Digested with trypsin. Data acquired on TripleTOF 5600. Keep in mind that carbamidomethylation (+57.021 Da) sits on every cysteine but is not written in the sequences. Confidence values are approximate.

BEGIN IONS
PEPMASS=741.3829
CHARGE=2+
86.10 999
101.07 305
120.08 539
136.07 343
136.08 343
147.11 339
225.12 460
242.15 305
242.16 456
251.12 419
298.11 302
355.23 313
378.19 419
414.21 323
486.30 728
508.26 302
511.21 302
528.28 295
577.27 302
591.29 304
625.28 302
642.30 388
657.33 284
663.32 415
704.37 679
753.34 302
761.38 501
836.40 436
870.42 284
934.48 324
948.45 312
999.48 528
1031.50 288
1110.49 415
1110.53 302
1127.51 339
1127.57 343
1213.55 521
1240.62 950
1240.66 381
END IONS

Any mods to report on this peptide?
Negative.

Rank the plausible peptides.
IQLQEDINAYFK
Conf.: 0.99
Runners-up: none close

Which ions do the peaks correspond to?
86.10: imm L/I, 101.07: imm Q, 120.08: imm F, 147.11: y1, 225.12: b2-NH3, 242.15: b2, 355.23: b3, 528.28: y4, 625.28: y5-NH3, 870.42: y7, 999.48: y8, 1110.53: y9-NH3, 1240.62: y10

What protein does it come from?
Utrophin (UTRN, P46939), residues 794 to 805.

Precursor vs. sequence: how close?
The m/z calculates to 741.3854, so the error is -3.3 ppm.

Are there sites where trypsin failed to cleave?
Count: 0.

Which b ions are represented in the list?
b2 and b3.